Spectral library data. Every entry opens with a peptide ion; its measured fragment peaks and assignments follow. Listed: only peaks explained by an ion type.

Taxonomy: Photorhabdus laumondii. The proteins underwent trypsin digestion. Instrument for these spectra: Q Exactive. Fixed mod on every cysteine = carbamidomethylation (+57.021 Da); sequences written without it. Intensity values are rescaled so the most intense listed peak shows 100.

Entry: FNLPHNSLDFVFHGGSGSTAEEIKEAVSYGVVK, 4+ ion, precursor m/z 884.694
262.119 / 100% = b2
791.397 / 81% = y30++++ 13C
791.643 / 77% = y30++++ 13C2
951.515 / 61% = y9
1054.523 / 56% = y30+++
984.501 / 51% = y20++
791.153 / 38% = y30++++
1079.613 / 34% = y10
1172.537 / 32% = b22++
1022.508 / 27% = y29+++ 13C
822.474 / 26% = y8
246.181 / 25% = y2
702.356 / 25% = y21+++
1053.028 / 23% = y21++
652.367 / 23% = y6
1038.501 / 21% = b9
247.144 / 18% = int(FV)
1431.707 / 18% = b12
976.494 / 18% = y28+++
540.310 / 17% = y10++
1108.014 / 17% = b21++
1229.085 / 16% = b23++
375.202 / 16% = b3
880.691 / 16% = precursor-NH3++++ 13C
1126.568 / 15% = y22++
819.917 / 15% = y31++++ 13C2
880.940 / 15% = precursor-NH3++++ 13C2
1043.494 / 14% = b20++
1284.639 / 14% = b11
819.667 / 14% = y31++++ 13C
1185.571 / 13% = b10
956.489 / 13% = y19++ 13C
596.852 / 12% = y11++
1022.182 / 11% = y29+++
833.426 / 10% = y24+++
955.989 / 9% = y19++
880.442 / 9% = precursor-NH3++++
402.273 / 9% = y4
819.422 / 8% = y31++++
Reliability: 0.99

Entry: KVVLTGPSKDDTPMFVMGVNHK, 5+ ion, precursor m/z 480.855
685.346 / 100% = y6
554.305 / 81% = y5
327.240 / 48% = b3
440.324 / 45% = b4
784.417 / 40% = y7
219.149 / 34% = int(FV-CO)
931.485 / 32% = y8
262.184 / 23% = b5-H2O++
580.294 / 21% = y10++
201.106 / 20% = int(PM-CO)
612.336 / 20% = b12-H2O++
398.215 / 19% = y3
387.197 / 19% = y10+++
229.100 / 19% = int(PM)
570.817 / 18% = b11++
466.246 / 18% = y8++
376.170 / 17% = int(PMF)
284.172 / 16% = y2
621.345 / 16% = b12++
849.451 / 15% = b16-H2O++
247.144 / 14% = int(FV)
343.177 / 13% = y6++
523.361 / 13% = b5-H2O
668.323 / 12% = y6-NH3
251.122 / 12% = int(MF-CO)
537.279 / 11% = y5-NH3
475.237 / 11% = int(PMFV)
309.228 / 11% = b3-H2O
412.329 / 10% = a4
392.710 / 10% = y7++
541.372 / 10% = b5
279.116 / 9% = int(MF)
1062.525 / 9% = y9
531.768 / 9% = y9++
290.694 / 9% = b6-H2O++
644.286 / 8% = int(PSKDDT)
380.206 / 8% = y3-H2O
211.144 / 8% = b2-NH3
598.396 / 8% = b6
381.186 / 7% = y3-NH3
310.209 / 7% = b3-NH3
Reliability: 0.99

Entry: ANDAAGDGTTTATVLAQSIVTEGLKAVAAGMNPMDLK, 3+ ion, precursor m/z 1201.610
301.115 / 100% = b3
372.151 / 66% = b4
1179.635 / 61% = y23++ 13C
1495.293 / 58% = y30++ 13C
1580.819 / 51% = y32++
1415.756 / 50% = y28++
1047.494 / 46% = y10
603.318 / 45% = y5
1279.198 / 40% = y25++
443.189 / 38% = b5
1365.238 / 37% = y27++
1179.142 / 37% = y23++
355.124 / 35% = b4-NH3
1122.593 / 34% = y22++
260.197 / 32% = y2
1314.719 / 31% = y26++
1217.605 / 31% = y12
1494.811 / 30% = y30++
1146.564 / 27% = y11
1745.896 / 26% = y17
976.461 / 25% = y9
1616.338 / 25% = y33++
905.422 / 25% = y8
1515.800 / 24% = y15
1844.971 / 22% = y18
1345.692 / 21% = y13
615.234 / 20% = b7
426.161 / 18% = b5-NH3
1023.535 / 16% = y20++ 13C
1087.070 / 16% = y21++
1552.312 / 15% = y31++
755.295 / 14% = b9-H2O
415.195 / 13% = a5
258.109 / 13% = int(DAA)
2045.093 / 12% = y20
1644.850 / 12% = y16
717.362 / 12% = y6
1466.287 / 12% = y29++
284.087 / 11% = b3-NH3
773.298 / 11% = b9
1195.940 / 11% = precursor-NH3+++
873.452 / 11% = y17++
1196.258 / 10% = precursor-NH3+++ 13C
1023.041 / 10% = y20++
2244.167 / 10% = y22
2173.120 / 10% = y21
Reliability: 0.98

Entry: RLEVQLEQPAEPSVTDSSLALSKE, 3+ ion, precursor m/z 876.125
996.548 / 100% = b8
1333.687 / 70% = y13
1293.682 / 54% = b11
298.140 / 42% = int(PAE)
868.489 / 37% = b7
667.346 / 27% = y13++
1050.533 / 24% = y10
626.363 / 24% = b5
739.448 / 21% = b6
547.307 / 16% = y5
363.188 / 14% = y3
1164.637 / 13% = b10
1630.822 / 11% = y16
968.554 / 11% = a8
434.748 / 9% = b7++
815.912 / 9% = y16++
949.484 / 9% = y9
1236.635 / 9% = y12
834.458 / 9% = y8
276.155 / 9% = y2
216.134 / 8% = int(SK)
1265.687 / 8% = a11
498.304 / 8% = b4
1149.605 / 7% = y11
476.273 / 7% = y4
1462.733 / 7% = y14
498.778 / 6% = b8++
266.150 / 5% = int(PSV-H2O)
243.134 / 5% = int(LE)
500.234 / 5% = int(PSVTD)
370.227 / 5% = b6++
185.089 / 5% = int(PS)
1315.674 / 5% = y13-H2O
371.193 / 4% = int(QLE)
258.105 / 4% = int(EQ)
240.098 / 4% = int(EQ-H2O)
313.685 / 4% = b5++
399.235 / 3% = b3
747.424 / 3% = y7
201.084 / 3% = int(AE)
1444.723 / 3% = y14-H2O
1136.641 / 3% = a10
284.160 / 3% = int(PSV)
658.342 / 3% = y13-H2O++
660.394 / 3% = y6
582.823 / 3% = b10++
1533.773 / 3% = y15
Reliability: 0.99

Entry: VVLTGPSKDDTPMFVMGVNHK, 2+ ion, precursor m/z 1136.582
1128.071 / 100% = precursor-NH3++
1038.010 / 58% = y19++ 13C
685.345 / 49% = y6
1159.576 / 48% = y10
398.215 / 47% = y3
980.968 / 46% = y18++
199.144 / 45% = b2
554.305 / 42% = y5
1127.574 / 41% = precursor-H2O++
1037.511 / 41% = y19++
930.443 / 39% = y17++
284.172 / 36% = y2
1260.625 / 36% = y11
1490.680 / 34% = y13
1012.531 / 33% = b10
901.933 / 29% = y16++
1859.884 / 24% = y17
784.416 / 22% = y7
1113.580 / 22% = b11
171.149 / 21% = a2
1802.857 / 21% = y16
1375.651 / 20% = y12
312.228 / 18% = b3
1063.526 / 16% = b20++
313.187 / 16% = int(PSK)
897.508 / 15% = b9
266.161 / 15% = y2-H2O
1029.004 / 13% = y19-NH3++
252.109 / 12% = int(NH)
1988.997 / 12% = b19
381.186 / 12% = y3-NH3
972.461 / 12% = y18-NH3++
1587.811 / 12% = b15
1087.545 / 12% = y20++ 13C
1874.938 / 12% = b18
921.935 / 11% = y17-NH3++
1960.940 / 11% = y18
413.277 / 10% = b4
370.209 / 9% = int(GPSK)
1719.857 / 9% = b16 13C
1142.558 / 8% = y10-NH3
497.283 / 8% = y4
668.321 / 8% = y6-NH3
971.964 / 8% = y18-H2O++
1618.780 / 8% = y14
1028.506 / 8% = y19-H2O++
1473.654 / 7% = y13-NH3
1488.741 / 7% = b14
215.139 / 7% = int(LT)
1087.047 / 7% = y20++
893.420 / 7% = y16-NH3++
1718.851 / 7% = b16
537.282 / 7% = y5-NH3
1095.570 / 7% = b11-H2O
452.288 / 6% = b5-H2O
Reliability: 0.99

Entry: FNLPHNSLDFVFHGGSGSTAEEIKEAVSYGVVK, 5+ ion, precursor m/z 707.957
262.119 / 100% = b2
951.516 / 60% = y9
984.501 / 54% = y20++
652.369 / 42% = y6
822.475 / 37% = y8
1079.612 / 35% = y10
702.358 / 30% = y21+++
245.092 / 27% = b2-NH3
976.809 / 27% = y28+++ 13C
976.488 / 25% = y28+++
871.766 / 25% = y25+++
246.181 / 24% = y2
540.310 / 24% = y10++
1053.033 / 23% = y21++
725.893 / 18% = y13++
875.446 / 18% = y17-NH3++
833.424 / 18% = y24+++
751.444 / 18% = y7
956.486 / 17% = y19++ 13C
402.273 / 15% = y4
596.850 / 15% = y11++
565.336 / 15% = y5
793.361 / 14% = b7-NH3
664.306 / 14% = int(PHNSLD)
761.416 / 14% = y14++
1099.502 / 13% = b21-NH3++
955.982 / 12% = y19++
999.471 / 12% = b19-NH3++
375.203 / 11% = b3
Reliability: 0.99